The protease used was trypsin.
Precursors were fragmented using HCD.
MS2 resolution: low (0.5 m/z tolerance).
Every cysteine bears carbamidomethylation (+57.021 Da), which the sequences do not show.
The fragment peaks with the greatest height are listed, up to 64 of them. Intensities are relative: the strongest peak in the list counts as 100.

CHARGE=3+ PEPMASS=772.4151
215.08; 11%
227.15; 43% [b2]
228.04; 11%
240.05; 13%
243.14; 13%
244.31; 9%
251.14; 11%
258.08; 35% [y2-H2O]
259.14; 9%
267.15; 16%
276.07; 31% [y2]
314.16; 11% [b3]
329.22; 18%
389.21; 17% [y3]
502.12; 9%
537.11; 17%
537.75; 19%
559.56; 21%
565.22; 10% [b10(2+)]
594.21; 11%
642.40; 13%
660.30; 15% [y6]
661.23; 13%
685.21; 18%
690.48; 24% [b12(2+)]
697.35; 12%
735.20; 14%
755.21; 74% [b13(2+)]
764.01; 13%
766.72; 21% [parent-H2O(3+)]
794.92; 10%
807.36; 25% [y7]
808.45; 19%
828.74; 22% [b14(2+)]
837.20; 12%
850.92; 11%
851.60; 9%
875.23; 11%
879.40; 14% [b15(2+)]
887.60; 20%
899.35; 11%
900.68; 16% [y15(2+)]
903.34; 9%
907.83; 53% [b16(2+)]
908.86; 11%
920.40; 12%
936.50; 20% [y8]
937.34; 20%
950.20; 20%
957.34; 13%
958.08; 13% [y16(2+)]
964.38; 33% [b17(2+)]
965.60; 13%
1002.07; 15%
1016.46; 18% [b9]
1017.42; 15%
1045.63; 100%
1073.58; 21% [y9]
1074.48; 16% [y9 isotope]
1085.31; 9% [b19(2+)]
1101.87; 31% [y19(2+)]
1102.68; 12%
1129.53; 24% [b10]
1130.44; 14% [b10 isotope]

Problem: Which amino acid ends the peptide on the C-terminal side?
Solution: Lysine [K].

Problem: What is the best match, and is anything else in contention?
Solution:
- LLSSDERQSIIHEFTGLLEK (0.99)

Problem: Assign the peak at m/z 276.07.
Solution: m/z 276.07 is assigned as y2, that is, the last 2 residues (EK), charge 1+.

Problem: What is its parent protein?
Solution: Coproheme decarboxylase (chdC, P39645), residues 33 to 52.

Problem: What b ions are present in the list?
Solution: b2, b3, b9, b10, b12, b13, b14, b15, b16, b17 and b19.

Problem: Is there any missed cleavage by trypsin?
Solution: n = 1; after R7.